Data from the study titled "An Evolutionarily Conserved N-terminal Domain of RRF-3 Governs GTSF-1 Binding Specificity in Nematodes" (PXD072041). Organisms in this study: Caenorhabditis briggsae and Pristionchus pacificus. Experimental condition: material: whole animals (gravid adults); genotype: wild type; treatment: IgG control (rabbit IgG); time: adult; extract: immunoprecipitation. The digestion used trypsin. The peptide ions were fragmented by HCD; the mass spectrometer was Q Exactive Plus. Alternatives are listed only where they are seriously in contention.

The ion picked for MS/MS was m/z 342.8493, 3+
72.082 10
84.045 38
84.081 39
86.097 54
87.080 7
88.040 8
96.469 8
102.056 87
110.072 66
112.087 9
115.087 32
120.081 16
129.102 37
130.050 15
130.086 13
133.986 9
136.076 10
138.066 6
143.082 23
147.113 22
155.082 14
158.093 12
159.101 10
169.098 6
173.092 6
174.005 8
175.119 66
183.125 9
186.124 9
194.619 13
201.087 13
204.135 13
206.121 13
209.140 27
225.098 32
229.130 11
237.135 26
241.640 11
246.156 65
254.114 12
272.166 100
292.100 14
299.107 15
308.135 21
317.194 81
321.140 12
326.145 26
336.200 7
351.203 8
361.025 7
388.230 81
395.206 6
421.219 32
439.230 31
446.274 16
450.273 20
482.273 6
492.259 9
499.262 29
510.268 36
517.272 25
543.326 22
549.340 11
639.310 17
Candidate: SHTLAEAAAR
Estimated confidence: 99%
Lower-ranked matches: none in contention
Modified residues: none
Elemental formula: C42H71N15O15
Share of listed intensity explained: 62%
Bond coverage: 8 of 9
Taxon: Pristionchus pacificus
Order not fixed by the main ion series: S1-H2
Fragment matches: {"102.056": "immonium E", "317.194": "y3", "388.230": "y4", "110.072": "immonium H", "175.119": "y1", "246.156": "y2", "86.097": "immonium L/I", "84.045": "immonium E-18", "510.268": "b5", "225.098": "b2", "421.219": "b4-18", "115.087": "internal AA-28", "439.230": "b4", "499.262": "y5-18", "326.145": "b3", "517.272": "y5", "143.082": "internal AA", "308.135": "b3-18", "639.310": "b6", "201.087": "internal AE", "194.619": "y4^2", "158.093": "y1-17", "229.130": "y2-17", "159.101": "y3^2", "492.259": "b5-18", "112.087": "immonium R-17", "351.203": "y7^2", "482.273": "a5", "173.092": "internal AE-28"}